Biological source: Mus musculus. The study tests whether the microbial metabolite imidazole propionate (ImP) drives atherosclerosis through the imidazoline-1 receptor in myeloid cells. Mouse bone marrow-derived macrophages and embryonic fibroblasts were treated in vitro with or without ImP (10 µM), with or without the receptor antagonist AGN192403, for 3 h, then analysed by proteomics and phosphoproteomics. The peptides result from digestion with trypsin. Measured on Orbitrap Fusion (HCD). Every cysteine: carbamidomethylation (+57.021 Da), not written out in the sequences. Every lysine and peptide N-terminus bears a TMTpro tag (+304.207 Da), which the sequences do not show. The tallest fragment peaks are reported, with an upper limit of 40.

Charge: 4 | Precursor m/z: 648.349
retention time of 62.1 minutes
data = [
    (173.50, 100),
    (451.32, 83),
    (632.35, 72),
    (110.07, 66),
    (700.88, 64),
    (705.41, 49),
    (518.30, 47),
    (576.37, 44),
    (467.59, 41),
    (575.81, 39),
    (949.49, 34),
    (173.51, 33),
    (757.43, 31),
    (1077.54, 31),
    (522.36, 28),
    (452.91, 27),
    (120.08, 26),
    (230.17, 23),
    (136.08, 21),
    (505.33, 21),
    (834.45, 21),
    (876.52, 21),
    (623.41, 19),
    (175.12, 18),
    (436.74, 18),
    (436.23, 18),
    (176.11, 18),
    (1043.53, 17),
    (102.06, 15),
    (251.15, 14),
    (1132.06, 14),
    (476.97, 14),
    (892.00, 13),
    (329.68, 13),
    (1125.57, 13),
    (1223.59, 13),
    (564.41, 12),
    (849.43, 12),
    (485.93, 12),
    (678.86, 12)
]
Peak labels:
102.06: immonium E
110.07: immonium H
175.12: y1+
251.15: int LH
467.59: y9+++
505.33: b2+
518.30: y6++
575.81: y7++
576.37: b3+
632.35: y8++
700.88: y9++
705.41: b4+
757.43: y10++
834.45: b5+
949.49: b6+
1043.53: y15++
1077.54: b7+
Sequence: TVAEEDQLHLDGQENKR
Reliability: almost certain
Mods: only the fixed ones
Elemental formula: C97[13C]14H182N28[15N]4O38
Explained intensity: 53%
Measured neutral mass: 2589.367 Da
Order not shown by the fragments: T1-V2, G12-K16